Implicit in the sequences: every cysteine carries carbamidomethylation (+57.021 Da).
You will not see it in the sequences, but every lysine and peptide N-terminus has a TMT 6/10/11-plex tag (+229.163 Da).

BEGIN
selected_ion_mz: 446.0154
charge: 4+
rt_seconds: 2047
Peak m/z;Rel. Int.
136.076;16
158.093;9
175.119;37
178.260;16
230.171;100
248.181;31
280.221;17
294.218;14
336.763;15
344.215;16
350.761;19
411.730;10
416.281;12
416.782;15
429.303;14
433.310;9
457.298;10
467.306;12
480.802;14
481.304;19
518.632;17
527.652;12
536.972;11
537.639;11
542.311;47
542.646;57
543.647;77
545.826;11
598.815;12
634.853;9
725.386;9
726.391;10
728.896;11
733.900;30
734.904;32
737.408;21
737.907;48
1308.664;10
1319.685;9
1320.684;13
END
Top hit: KLMEECKR (90%)
Formula: C68[13C]12H140N17[15N]3O20S2
Theoretical neutral mass: 1780.0308 Da
Precursor mass error: +1.0 ppm
Matched intensity: 24%
Cleavages seen: 5 of 7
Precursor neutral mass: 1780.032 Da
Order not shown by the fragments: E5-K7
Identified fragments:
m/z 175.119: y1
m/z 294.218: b1^2
m/z 350.761: b2^2
m/z 416.281: b3^2
m/z 480.802: b4^2
m/z 158.093: y1-NH3
m/z 230.171: whole tag

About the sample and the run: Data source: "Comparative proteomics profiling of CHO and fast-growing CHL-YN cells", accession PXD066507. Species of origin: Cricetulus griseus. Conditions of this sample: tmt channels: CHO-K1-IgG cells, CHL-YN-IgG cells, lung tissue (triplicates); fraction: 24. Digestion was done with trypsin. The peptide ions were fragmented by HCD; the mass spectrometer was Orbitrap Fusion Lumos.